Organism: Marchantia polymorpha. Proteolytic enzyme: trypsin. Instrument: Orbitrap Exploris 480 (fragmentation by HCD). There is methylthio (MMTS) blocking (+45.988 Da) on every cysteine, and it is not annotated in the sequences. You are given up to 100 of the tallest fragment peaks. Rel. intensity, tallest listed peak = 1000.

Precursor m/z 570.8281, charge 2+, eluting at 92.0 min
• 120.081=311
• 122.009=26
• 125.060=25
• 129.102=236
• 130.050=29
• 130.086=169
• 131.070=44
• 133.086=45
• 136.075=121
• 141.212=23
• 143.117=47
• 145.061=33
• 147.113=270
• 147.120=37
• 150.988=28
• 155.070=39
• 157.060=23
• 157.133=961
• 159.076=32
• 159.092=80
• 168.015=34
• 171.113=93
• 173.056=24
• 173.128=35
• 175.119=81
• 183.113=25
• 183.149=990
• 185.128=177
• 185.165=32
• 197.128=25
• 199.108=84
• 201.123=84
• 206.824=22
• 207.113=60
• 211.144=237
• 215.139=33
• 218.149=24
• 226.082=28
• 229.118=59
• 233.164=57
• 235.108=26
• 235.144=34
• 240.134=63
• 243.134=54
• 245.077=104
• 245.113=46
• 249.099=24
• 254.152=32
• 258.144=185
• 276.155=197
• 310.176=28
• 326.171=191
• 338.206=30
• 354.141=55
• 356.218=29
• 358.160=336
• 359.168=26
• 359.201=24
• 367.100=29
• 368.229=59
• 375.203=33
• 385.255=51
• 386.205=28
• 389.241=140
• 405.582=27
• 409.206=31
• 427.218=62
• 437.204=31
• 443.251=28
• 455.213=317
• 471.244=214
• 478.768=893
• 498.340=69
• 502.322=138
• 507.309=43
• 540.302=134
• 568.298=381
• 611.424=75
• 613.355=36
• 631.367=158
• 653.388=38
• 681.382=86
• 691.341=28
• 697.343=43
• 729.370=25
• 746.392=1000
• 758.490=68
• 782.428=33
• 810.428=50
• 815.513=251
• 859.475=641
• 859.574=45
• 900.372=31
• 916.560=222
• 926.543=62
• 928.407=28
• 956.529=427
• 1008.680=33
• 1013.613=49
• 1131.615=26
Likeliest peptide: ALPIDELIEK (0.99)
Formula: C52H89N11O17; Theoretical neutral mass: 1139.6438 Da; Mass error: -1.9 ppm; Matched intensity: 71%; Cleavages seen: 8 of 9; Cleavage: one end was not made by the enzyme; Order taken from the database: A1-L2
Peak identities: y1-H2O (129.10), y1-NH3 (130.09), y1 (147.11), a2 (157.13), internal LP-CO (183.15), b2 (185.13), internal ID-CO (201.12), internal LP (211.14), internal EL-CO (215.14), internal ID (229.12), internal EL (243.13), internal DE (245.08), y2-H2O (258.14), y2 (276.16), internal PID (326.17), internal ELI-H2O (338.21), internal ELI (356.22), internal IDE (358.16), y3 (389.24), internal PIDE (455.21), internal IDEL (471.24), y8^2 (478.77), y4 (502.32), internal PIDEL (568.30), y5-H2O (613.36), y5 (631.37), internal PIDELI (681.38), y6-NH3 (729.37), y6 (746.39), y7 (859.48), y8 (956.53)